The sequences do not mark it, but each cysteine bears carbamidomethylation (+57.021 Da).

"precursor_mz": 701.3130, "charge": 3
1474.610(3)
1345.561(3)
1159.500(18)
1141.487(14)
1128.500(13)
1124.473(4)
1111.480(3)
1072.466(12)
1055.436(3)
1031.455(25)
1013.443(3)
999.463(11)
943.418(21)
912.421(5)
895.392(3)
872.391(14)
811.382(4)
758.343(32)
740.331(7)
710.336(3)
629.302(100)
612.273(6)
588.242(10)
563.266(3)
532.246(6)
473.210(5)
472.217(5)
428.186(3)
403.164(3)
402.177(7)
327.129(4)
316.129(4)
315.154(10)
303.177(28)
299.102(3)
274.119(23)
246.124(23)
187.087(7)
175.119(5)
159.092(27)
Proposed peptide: no peptide assigned
Precursor neutral mass: 2100.917 Da

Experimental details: Sampled organism(s): Sordaria macrospora. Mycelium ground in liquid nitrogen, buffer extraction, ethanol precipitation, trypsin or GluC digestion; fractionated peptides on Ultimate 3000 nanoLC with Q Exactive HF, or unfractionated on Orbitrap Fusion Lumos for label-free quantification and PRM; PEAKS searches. Conditions of this sample: strain: R19027 (wild type); genotype: wild type; genome: PRJNA391581; material: mycelium; time: 7 days; medium: BMM liquid medium; method: trypsin digestion, pH 8. Digestion: trypsin.